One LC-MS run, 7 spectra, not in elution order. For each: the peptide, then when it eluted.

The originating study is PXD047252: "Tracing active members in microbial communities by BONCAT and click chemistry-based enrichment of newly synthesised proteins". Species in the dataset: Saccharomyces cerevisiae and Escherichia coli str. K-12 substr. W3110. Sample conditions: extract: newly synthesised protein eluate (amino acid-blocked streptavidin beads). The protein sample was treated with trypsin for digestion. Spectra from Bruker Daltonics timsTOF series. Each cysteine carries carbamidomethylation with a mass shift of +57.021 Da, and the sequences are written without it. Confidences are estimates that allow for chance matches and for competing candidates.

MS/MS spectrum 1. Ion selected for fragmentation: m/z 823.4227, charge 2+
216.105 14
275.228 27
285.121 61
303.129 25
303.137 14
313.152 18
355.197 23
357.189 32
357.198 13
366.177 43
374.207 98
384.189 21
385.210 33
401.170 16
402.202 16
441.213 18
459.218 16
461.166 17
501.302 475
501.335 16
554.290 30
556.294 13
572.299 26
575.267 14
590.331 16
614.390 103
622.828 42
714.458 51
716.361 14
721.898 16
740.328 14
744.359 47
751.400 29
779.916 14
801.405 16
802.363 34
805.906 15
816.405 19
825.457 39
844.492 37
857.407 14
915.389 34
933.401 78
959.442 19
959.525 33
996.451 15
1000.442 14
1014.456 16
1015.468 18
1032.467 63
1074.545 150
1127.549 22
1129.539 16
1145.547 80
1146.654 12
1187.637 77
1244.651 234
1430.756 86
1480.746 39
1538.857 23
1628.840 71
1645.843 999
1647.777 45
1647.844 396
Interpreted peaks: 501.302 -> y4, 614.390 -> y5 +I, 844.492 -> y7 +MV, 959.525 -> y8 +D, 1074.545 -> y9 +D, 1187.637 -> y10 +I, 1244.651 -> y11 +G, 622.828 -> y11^2+, 1430.756 -> y13 +SV, 751.400 -> y14^2+ +A, 779.916 -> y15^2+ +G, 303.129 -> b4, 402.202 -> b5 +V, 459.218 -> b6 +G, 572.299 -> b7 +I, 802.363 -> b9 +DD, 933.401 -> b10 +M, 1032.467 -> b11 +V, 1145.547 -> b12 +I, 285.121 -> b4-18, 384.189 -> b5-18, 441.213 -> b6-18, 554.290 -> b7-18, 915.389 -> b10-18, 1014.456 -> b11-18, 1127.549 -> b12-18, 1645.843 -> precursor, 355.197 -> internal PEK, 385.210 -> internal VGID, 401.170 -> internal GIDD, 1015.468 -> b11-18 M+1
First choice: SGASVGIDDMVIPEKK
Estimated confidence: very high
Eluted at 28.4 min

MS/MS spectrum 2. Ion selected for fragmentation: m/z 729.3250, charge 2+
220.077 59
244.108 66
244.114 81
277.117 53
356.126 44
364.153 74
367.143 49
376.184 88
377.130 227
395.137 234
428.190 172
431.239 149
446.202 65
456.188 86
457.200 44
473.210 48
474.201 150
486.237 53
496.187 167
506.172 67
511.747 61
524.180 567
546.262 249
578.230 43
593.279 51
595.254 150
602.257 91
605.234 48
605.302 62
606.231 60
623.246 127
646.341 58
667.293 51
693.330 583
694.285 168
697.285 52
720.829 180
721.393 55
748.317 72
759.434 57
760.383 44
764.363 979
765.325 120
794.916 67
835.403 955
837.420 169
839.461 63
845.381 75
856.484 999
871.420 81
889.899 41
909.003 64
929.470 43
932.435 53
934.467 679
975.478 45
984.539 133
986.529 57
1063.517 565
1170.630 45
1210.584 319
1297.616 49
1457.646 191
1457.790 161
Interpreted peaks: 431.239 -> y4, 546.262 -> y5 +D, 693.330 -> y6 +F, 764.363 -> y7 +A, 835.403 -> y8 +A, 934.467 -> y9 +V, 1063.517 -> y10 +E, 1210.584 -> y11 +F, 1297.616 -> y12 +S, 395.137 -> b3 +CSF, 524.180 -> b4 +E, 623.246 -> b5 +V, 694.285 -> b6 +A, 765.325 -> b7 +A, 377.130 -> b3-18, 506.172 -> b4-18, 605.234 -> b5-18, 220.077 -> a2, 367.143 -> a3, 496.187 -> a4, 595.254 -> a5, 1457.646 -> precursor, 277.117 -> internal FE, 364.153 -> internal SFE, 376.184 -> internal FEV
First choice: CSFEVAAFDQGAR
Estimated confidence: very high
Eluted at 31.3 min

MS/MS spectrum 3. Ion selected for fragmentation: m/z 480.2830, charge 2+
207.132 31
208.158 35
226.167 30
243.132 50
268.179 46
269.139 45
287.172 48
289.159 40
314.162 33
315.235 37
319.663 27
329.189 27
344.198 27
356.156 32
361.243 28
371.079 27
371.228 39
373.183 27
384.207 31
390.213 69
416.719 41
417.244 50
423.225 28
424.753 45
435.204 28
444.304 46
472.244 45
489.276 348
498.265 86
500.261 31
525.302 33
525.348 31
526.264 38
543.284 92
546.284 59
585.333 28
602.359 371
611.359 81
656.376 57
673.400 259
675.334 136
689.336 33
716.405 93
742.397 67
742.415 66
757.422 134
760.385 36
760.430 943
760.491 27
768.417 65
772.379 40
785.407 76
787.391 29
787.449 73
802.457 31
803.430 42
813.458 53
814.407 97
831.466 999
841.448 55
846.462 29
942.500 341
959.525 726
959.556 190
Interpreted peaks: 289.159 -> y2 +NR, 390.213 -> y3 +T, 489.276 -> y4 +V, 602.359 -> y5 +I, 673.400 -> y6 +A, 760.430 -> y7 +S, 831.466 -> y8 +A, 287.172 -> b3 +KAS, 373.183 -> y3-17, 472.244 -> y4-17, 585.333 -> y5-17, 656.376 -> y6-17, 742.415 -> y7-18, 813.458 -> y8-18, 768.417 -> b8-17, 959.556 -> precursor, 371.228 -> internal SAIV
First choice: KASAIVTNR
Estimated confidence: very high
Eluted at 13.9 min

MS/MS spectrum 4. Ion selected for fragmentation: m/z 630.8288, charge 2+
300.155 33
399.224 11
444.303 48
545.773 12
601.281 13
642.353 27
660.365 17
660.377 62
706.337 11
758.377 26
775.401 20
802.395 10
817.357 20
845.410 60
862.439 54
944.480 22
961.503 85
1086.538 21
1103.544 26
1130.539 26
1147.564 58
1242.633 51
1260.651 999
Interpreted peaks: 444.303 -> y3 +IRR, 660.377 -> y5 +TD, 775.401 -> y6 +D, 862.439 -> y7 +S, 961.503 -> y8 +V, 545.773 -> y9^2+ +E, 1147.564 -> y10 +G, 300.155 -> b3 +LGE, 399.224 -> b4 +V, 601.281 -> b6 +SD, 817.357 -> b8 +TD, 1086.538 -> b10 +IR, 758.377 -> y6-17, 845.410 -> y7-17, 944.480 -> y8-17, 1130.539 -> y10-17, 1260.651 -> precursor
First choice: LGEVSDTDIRR
Estimated confidence: very high
Eluted at 18.3 min

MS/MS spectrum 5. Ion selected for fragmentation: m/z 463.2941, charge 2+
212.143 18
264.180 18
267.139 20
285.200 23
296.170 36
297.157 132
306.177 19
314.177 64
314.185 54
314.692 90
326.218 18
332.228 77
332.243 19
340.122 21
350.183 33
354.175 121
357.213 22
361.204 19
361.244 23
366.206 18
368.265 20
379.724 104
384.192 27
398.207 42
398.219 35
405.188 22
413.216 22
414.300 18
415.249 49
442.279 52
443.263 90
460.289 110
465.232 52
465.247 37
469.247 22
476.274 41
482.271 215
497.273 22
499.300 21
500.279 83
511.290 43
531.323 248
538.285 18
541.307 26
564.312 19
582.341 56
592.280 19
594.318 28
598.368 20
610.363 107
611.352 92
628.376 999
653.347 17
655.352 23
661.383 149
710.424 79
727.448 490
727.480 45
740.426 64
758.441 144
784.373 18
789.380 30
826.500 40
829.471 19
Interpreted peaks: 332.228 -> y3 +GKK, 460.289 -> y4 +Q, 531.323 -> y5 +A, 628.376 -> y6 +P, 314.692 -> y6^2+, 727.448 -> y7 +V, 826.500 -> y8 +V, 442.279 -> y4-18, 443.263 -> y4-17, 611.352 -> y6-17, 306.177 -> y6-17^2+, 710.424 -> y7-17, 297.157 -> internal PAQ, 354.175 -> internal PAQG, 482.271 -> internal PAQGK
First choice: VVVPAQGKK
Estimated confidence: very high
Eluted at 14.2 min

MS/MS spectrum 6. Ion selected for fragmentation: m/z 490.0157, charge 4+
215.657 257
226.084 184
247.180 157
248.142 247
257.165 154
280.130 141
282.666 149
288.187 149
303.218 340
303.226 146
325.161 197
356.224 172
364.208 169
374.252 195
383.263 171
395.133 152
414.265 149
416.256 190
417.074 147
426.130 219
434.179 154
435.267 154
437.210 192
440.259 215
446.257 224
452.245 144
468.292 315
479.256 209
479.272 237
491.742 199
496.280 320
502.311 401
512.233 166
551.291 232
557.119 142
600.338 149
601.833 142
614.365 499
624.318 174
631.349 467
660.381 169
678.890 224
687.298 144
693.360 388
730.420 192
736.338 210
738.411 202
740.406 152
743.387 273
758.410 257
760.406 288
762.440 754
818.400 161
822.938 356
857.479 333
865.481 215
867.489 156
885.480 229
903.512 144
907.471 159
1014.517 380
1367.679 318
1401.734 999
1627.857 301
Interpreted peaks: 303.218 -> y2 +KR, 374.252 -> y3 +A, 502.311 -> y4 +Q, 631.349 -> y5 +E, 760.406 -> y6 +E, 907.471 -> y7 +F, 758.410 -> y12^2+, 822.938 -> y13^2+ +E, 693.360 -> y11-17^2+, 1627.857 -> y13-17
First choice: QALELPRELFEEQAKR
Estimated confidence: very high
Eluted at 31.3 min

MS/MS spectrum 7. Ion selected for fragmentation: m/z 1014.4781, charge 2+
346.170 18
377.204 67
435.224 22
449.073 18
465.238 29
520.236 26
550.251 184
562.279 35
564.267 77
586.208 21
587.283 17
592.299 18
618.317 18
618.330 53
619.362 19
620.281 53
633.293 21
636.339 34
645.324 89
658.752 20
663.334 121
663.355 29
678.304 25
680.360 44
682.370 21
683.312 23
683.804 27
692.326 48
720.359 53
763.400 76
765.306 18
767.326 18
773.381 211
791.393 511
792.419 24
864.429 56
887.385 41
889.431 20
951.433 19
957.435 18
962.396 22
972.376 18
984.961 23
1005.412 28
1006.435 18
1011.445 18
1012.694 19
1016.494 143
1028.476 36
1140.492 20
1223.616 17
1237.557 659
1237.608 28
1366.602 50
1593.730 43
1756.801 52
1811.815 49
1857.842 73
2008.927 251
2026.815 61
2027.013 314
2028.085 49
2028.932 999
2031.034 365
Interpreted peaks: 377.204 -> y3 +TEK, 864.429 -> y8, 1237.557 -> y11 +PEM(ox), 683.312 -> y12^2+ +Q, 1593.730 -> y14 +DL, 1756.801 -> y15 +Y, 1857.842 -> y16 +T, 435.224 -> b4, 550.251 -> b5 +D, 663.334 -> b6 +L, 791.393 -> b7 +Q, 645.324 -> b6-18, 773.381 -> b7-18, 763.400 -> a7, 520.236 -> internal YDLQ
First choice: VATYDLQPEM(ox)SSAELTEK
Estimated confidence: very high
Eluted at 28.8 min